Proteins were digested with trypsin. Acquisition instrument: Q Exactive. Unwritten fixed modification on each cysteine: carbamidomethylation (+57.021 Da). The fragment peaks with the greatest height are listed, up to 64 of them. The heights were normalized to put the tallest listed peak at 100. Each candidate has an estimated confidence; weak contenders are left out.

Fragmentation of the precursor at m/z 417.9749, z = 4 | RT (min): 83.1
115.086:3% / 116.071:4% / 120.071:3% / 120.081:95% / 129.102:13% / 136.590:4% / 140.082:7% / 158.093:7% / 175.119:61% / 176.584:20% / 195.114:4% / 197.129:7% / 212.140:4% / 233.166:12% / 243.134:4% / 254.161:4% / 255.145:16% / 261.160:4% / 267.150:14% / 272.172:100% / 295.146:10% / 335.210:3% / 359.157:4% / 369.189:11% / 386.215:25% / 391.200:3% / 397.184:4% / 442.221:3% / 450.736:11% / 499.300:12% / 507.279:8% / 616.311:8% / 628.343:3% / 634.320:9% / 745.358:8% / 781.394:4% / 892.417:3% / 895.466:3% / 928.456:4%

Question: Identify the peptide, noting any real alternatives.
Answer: KDDKFFFLELNPR
Conf.: confident

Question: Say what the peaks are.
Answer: 120.081 (Imm-F), 136.590 (y2++), 158.093 (y1-NH3), 175.119 (y1), 233.166 (int FL-CO), 243.134 (int LE), 254.161 (y2-H2O), 255.145 (y2-NH3), 261.160 (int FL), 267.150 (int FF-CO), 272.172 (y2), 295.146 (int FF), 359.157 (b3), 369.189 (y3-NH3), 386.215 (y3), 391.200 (b6++), 499.300 (y4), 616.311 (b5-H2O), 628.343 (y5), 634.320 (b5), 781.394 (b6), 928.456 (b7)

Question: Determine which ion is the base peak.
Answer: m/z 272.172 is identified as y2, representing the last 2 residues (PR), charge 1+.

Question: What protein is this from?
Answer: Acetyl-CoA carboxylase ACC1 (TGVEG_221320, B9QH60), residues 647 to 659 (not unique: other genes encoding it, 1).